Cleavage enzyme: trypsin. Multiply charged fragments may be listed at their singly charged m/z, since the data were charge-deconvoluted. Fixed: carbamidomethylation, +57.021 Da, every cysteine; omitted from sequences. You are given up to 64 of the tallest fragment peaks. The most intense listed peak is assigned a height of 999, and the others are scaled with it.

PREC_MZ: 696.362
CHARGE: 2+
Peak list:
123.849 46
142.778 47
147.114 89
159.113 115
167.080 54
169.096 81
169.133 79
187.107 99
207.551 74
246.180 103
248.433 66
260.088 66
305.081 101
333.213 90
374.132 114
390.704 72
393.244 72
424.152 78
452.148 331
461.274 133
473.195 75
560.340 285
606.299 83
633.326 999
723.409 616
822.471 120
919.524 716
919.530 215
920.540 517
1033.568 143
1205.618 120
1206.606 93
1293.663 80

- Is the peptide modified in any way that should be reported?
  Negative.

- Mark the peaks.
  147.114 y1; 246.180 y2; 333.213 y3; 461.274 y4; 560.340 y5; 723.409 y6; 822.471 y7; 919.524 y8; 1033.568 y9; 1205.618 y11; 187.107 b2; 473.195 b5; 169.096 b2-H2O; 159.113 a2; 260.088 SGD internal; 374.132 SGDN internal

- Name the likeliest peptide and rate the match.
  1. VSGDNPVYVQSVK 0.99

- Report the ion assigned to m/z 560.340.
  That's y5 at m/z 560.340, in other words the last 5 residues (VQSVK), charge 1+.

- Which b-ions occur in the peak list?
  b2 and b5.

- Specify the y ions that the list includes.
  y1, y2, y3, y4, y5, y6, y7, y8, y9 and y11.

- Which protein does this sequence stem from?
  Uncharacterized protein LOC113505691 isoform X1 (LOC113505691, A0A7E5WUS7, Trichoplusia ni), residues 29 to 41.